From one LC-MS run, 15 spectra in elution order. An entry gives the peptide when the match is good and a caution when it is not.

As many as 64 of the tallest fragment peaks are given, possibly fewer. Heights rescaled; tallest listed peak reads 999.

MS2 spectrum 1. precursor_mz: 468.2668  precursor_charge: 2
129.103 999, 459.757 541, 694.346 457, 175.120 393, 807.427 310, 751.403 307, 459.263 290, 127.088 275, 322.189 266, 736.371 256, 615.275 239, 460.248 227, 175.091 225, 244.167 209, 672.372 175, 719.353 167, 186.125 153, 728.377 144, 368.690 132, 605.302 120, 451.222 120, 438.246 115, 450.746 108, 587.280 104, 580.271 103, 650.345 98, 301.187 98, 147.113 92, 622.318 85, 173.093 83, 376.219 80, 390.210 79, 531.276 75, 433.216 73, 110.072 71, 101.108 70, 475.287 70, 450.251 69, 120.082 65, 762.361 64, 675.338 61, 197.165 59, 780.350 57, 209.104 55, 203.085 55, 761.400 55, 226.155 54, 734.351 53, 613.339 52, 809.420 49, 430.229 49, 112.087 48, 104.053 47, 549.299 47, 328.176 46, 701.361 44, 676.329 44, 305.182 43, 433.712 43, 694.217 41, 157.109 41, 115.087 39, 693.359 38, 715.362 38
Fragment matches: no assignments
Rank 1: unknown

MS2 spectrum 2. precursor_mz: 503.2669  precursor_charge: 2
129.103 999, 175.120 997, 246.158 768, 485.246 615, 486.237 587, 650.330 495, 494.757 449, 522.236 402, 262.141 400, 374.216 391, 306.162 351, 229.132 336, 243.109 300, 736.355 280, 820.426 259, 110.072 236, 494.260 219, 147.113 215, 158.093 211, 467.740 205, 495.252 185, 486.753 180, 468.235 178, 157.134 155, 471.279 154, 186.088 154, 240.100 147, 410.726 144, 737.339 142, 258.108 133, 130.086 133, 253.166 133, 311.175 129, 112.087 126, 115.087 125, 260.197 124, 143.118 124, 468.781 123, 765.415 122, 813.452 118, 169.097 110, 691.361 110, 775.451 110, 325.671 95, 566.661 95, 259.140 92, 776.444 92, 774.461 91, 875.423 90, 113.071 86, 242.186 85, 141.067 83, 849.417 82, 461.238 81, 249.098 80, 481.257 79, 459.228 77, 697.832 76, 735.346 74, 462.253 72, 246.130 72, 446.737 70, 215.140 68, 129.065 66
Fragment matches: 112.087 (immonium R-17), 158.093 (a2), 175.120 (y1), 186.088 (b2), 243.109 (b3), 306.162 (y2), 325.671 (y5^2+), 410.726 (y7^2+), 459.228 (y8-17^2+), 467.740 (y8^2+), 494.260 (precursor-18^2+), 494.757 (precursor-17^2+), 522.236 (y4), 650.330 (y5), 820.426 (y7)
Rank 1: ANGLKSEMR (85%)
PTMs: none; Elemental formula: C40H72N14O14S; Residues the ladder does not order: S6-E7

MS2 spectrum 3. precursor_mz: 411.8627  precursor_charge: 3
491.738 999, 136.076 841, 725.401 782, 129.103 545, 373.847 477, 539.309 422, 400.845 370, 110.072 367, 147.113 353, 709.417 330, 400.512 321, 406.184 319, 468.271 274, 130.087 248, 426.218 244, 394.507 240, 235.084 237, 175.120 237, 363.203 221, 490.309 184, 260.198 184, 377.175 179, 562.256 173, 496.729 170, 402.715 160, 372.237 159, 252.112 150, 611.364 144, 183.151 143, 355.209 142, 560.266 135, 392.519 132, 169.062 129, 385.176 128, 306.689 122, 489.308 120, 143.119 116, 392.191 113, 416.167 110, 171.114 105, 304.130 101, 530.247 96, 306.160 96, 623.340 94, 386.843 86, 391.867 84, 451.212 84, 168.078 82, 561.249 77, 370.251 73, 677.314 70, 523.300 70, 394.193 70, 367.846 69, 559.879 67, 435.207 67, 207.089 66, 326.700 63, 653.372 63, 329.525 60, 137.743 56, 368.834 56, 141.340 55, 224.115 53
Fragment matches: 110.072 (immonium H), 175.120 (y1), 224.115 (a2), 235.084 (b2-17), 252.112 (b2), 306.160 (y2), 373.847 (y8^3+), 406.184 (precursor-17^3+), 426.218 (y6^2+), 435.207 (y3), 491.738 (y7^2+), 560.266 (y8^2+)
Rank 1: NHMM(ox)LREMR (90%)
PTMs: oxidation on M4; Elemental formula: C48H84N18O14S3; Residues the ladder does not order: M4-R6

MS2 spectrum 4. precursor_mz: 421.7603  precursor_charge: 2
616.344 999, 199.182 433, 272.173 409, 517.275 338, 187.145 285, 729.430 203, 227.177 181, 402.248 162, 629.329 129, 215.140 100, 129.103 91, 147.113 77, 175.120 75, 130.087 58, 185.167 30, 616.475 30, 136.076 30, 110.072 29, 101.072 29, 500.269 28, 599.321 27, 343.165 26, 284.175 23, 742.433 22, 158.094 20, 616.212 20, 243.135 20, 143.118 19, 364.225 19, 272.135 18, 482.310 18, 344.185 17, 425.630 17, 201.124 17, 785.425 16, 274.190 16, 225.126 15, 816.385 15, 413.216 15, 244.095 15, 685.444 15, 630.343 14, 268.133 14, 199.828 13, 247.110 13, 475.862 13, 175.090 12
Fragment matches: 101.072 (immonium Q), 158.094 (y1-17), 175.120 (y1), 199.182 (a2), 227.177 (b2), 244.095 (DQ internal), 274.190 (y2), 343.165 (VDQ internal), 402.248 (y3), 517.275 (y4), 599.321 (y5-17), 616.344 (y5), 729.430 (y6)
Rank 1: LLVDQVR (95%)
PTMs: none; Elemental formula: C37H67N11O11; Residues the ladder does not order: none

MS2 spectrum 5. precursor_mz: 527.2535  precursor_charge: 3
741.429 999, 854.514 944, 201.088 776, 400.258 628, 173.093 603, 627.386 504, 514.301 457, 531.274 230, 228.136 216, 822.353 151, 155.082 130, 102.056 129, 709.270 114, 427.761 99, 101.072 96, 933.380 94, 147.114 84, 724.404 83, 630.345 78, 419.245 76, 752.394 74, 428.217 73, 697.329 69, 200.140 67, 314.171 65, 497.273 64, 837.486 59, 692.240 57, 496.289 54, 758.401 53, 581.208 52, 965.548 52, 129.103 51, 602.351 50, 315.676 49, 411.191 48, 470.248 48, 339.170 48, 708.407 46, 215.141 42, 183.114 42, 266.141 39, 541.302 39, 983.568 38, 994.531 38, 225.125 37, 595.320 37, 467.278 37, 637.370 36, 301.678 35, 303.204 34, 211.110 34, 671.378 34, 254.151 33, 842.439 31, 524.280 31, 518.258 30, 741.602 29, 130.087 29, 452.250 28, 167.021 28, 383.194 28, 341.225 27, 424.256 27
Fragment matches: no assignments
Rank 1: no reliable match
A peptide near this m/z would explain some peaks: AELNINPGVK, charge 2, m/z 527.80; its peaks: 147.114 (y1), 201.088 (b2), 303.204 (y3), 314.171 (b3), 400.258 (y4), 428.217 (b4), 514.301 (y5), 541.302 (b5), 627.386 (y6), 741.429 (y7), 752.394 (b7), 854.514 (y8)

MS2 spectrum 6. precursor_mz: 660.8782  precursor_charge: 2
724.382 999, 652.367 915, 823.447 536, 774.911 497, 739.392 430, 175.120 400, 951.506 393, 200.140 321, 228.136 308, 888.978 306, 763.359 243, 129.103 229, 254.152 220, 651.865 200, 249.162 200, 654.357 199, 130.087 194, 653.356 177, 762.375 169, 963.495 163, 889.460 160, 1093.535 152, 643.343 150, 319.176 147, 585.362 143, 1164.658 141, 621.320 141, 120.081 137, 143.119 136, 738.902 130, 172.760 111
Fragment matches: no assignments
Rank 1: unidentified

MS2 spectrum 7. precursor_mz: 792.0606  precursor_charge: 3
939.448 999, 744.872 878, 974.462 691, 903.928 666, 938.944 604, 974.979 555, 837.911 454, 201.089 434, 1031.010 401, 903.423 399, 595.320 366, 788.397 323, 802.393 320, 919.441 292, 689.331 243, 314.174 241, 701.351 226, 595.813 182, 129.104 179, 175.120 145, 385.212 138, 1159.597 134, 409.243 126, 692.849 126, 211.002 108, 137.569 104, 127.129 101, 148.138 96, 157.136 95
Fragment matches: 175.120 (y1), 201.089 (b2), 314.174 (b3), 409.243 (b4-18), 595.320 (y10^2+), 692.849 (y12-17^2+), 701.351 (y12^2+), 744.872 (y13^2+), 802.393 (y14^2+), 837.911 (y15^2+), 903.423 (y16^2+), 903.928 (y16^2+ M+1), 938.944 (y17^2+), 939.448 (y17^2+ M+1), 974.462 (y18^2+), 1031.010 (y19^2+)
Rank 1: EAILAAMADSPDH(ox)PTAEAVHRR (40%); or EAILAAMADSPDHPTAEAVH(ox)RR (40%); or EAILAAMADSPDHP(ox)TAEAVHRR (20%)

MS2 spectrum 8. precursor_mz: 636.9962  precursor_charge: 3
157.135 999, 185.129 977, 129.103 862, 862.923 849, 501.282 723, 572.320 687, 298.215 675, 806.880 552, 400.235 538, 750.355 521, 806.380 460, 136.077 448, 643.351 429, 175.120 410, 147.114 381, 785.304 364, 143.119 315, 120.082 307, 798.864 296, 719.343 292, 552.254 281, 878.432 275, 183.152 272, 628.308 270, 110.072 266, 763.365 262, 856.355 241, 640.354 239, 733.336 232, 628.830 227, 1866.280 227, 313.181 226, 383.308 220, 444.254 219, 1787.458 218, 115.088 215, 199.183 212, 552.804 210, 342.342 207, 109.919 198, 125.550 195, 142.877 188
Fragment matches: 157.135 (a2), 175.120 (y1), 185.129 (b2), 298.215 (b3), 313.181 (y7-18^2+), 400.235 (y4), 501.282 (y5), 572.320 (y6), 643.351 (y7), 806.380 (y17^2+), 806.880 (y17^2+ M+1), 862.923 (y18^2+)
Rank 1: LALIPEAEEGGDAAATGAPR (90%)
PTMs: none; Elemental formula: C81H133N23O30; Residues the ladder does not order: L1-A2, I4-A13, G17-P19

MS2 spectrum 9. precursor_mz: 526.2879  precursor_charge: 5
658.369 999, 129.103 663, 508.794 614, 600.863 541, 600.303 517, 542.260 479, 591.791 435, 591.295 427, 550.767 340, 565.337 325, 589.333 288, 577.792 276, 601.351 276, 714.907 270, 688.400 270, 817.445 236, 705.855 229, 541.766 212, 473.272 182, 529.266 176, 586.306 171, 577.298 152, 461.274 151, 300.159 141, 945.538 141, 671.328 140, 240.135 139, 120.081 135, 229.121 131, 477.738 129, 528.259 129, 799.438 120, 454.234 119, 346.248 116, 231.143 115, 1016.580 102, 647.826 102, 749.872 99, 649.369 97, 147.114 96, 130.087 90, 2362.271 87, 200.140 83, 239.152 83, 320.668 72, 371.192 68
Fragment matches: no assignments
Rank 1: no reliable match

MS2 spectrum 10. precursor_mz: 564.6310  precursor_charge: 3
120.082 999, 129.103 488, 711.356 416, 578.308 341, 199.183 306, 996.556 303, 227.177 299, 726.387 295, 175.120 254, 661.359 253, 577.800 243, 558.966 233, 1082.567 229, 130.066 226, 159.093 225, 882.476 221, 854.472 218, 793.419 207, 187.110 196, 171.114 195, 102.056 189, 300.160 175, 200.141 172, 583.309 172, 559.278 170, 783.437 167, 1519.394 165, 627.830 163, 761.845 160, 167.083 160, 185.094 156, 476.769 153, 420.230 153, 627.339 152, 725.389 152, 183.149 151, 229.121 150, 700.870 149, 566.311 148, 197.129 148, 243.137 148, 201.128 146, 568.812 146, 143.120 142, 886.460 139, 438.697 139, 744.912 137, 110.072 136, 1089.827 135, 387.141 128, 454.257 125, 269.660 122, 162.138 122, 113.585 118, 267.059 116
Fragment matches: no assignments
Rank 1: no reliable match

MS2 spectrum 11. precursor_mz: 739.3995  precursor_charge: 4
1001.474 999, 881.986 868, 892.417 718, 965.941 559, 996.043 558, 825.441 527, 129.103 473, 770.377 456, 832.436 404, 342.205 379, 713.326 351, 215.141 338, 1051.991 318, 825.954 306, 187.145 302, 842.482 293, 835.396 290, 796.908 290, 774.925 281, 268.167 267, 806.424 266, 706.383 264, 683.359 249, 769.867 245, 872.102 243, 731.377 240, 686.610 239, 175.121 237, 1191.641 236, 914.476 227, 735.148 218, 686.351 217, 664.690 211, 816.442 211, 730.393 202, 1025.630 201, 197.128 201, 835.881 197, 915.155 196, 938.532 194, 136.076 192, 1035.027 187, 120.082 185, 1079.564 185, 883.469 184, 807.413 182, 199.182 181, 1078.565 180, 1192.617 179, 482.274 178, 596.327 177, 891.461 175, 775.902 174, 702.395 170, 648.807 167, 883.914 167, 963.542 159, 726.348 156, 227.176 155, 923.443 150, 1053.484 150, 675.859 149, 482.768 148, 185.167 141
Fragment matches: no assignments
Rank 1: not identified

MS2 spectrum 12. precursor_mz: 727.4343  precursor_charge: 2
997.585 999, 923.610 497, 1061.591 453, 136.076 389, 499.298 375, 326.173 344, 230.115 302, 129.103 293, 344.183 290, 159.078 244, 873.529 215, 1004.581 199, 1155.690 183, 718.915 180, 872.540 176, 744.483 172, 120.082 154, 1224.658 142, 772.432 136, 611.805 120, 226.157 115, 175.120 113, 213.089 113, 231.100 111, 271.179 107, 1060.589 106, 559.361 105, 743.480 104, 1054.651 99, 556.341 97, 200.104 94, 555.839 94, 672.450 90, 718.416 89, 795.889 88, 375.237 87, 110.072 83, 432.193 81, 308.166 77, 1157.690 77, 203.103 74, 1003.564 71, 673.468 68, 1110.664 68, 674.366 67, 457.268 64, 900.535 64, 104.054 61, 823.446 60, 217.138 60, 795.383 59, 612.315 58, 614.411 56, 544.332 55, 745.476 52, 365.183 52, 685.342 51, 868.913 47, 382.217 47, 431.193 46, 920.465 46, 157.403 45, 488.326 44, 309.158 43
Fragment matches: no assignments
Rank 1: unidentified
A peptide near this m/z would explain some peaks: TGAYGMEALALSLR, charge 2, m/z 726.88; its peaks: 159.078 (b2), 175.120 (y1), 230.115 (b3), 375.237 (y3), 559.361 (y5), 743.480 (y7), 1003.564 (y9), 1060.589 (y10)

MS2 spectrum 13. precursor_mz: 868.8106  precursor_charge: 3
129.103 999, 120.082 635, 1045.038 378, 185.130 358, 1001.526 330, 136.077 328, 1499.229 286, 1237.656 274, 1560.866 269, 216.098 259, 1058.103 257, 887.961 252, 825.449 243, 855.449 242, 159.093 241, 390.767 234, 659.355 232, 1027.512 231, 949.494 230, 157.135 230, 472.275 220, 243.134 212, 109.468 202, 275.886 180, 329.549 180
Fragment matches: no assignments
Rank 1: not identified

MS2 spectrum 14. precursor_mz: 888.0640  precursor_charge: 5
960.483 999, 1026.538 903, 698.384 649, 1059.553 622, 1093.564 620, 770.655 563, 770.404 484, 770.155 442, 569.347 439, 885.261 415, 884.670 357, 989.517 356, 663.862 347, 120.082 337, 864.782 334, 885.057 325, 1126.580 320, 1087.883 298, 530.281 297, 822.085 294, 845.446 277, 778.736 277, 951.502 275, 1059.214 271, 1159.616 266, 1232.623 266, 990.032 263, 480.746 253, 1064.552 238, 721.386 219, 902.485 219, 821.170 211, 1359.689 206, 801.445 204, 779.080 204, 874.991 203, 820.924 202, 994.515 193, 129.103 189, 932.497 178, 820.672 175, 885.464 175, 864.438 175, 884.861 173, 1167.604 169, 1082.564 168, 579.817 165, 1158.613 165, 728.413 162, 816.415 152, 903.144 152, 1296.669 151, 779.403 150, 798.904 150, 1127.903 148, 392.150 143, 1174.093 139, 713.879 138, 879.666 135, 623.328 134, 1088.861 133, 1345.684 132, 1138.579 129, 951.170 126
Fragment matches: no assignments
Rank 1: unknown

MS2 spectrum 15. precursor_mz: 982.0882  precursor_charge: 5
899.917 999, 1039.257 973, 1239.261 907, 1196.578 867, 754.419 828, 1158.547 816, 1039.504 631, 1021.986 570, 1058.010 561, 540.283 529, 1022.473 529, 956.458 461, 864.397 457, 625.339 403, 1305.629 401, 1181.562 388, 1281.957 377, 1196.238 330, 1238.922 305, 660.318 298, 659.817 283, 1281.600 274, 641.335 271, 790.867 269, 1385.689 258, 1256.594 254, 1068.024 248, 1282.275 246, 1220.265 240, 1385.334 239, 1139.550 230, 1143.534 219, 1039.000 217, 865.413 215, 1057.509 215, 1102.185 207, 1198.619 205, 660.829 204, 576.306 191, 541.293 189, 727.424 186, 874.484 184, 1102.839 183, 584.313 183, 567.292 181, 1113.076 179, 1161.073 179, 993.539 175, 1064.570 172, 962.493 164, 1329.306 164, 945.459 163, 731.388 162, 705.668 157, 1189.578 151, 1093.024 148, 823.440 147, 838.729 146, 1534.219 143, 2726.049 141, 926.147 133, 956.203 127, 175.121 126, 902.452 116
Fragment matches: no assignments
Rank 1: not identified

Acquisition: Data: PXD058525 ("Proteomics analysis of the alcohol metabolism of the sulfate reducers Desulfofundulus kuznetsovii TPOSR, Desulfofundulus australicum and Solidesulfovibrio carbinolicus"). Recorded for this sample: material: cells; genotype: wild type; treatment: electron donor: ethanol; dose: 20 mM; medium: sulfate basal medium with cobalt and vitamin B12; time: mid-exponential phase. The digestion used trypsin. Spectra were acquired by HCD fragmentation; the instrument was Orbitrap Exploris 480.